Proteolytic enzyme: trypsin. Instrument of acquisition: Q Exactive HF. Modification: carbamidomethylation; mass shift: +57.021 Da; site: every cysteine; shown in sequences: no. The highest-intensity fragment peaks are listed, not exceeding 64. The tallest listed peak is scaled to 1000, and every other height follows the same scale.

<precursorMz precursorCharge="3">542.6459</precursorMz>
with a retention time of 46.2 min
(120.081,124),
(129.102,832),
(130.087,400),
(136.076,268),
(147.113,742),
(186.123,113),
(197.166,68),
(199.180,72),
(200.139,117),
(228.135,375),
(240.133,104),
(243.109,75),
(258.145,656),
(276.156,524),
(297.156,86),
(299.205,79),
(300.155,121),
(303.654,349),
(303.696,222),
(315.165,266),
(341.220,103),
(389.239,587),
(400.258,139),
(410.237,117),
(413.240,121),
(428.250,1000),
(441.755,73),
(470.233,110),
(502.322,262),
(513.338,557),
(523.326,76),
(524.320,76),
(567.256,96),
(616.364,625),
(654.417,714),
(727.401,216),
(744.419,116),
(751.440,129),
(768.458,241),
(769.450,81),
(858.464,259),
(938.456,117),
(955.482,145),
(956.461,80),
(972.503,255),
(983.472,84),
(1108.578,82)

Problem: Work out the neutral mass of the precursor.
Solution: 1624.916 Da, the result of (m/z minus 1.00728) times 3.

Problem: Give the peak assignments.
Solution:
129.102  y1-H2O
130.087  y1-NH3
147.113  y1
228.135  int(GLG)
258.145  y2-H2O
276.156  y2
300.155  int(ELG)
341.220  int(NIL)
389.239  y3
413.240  b4
502.322  y4
616.364  y5
727.401  y6-NH3
744.419  y6

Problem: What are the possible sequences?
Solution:
* AIIDELGLGQNILEK | 90%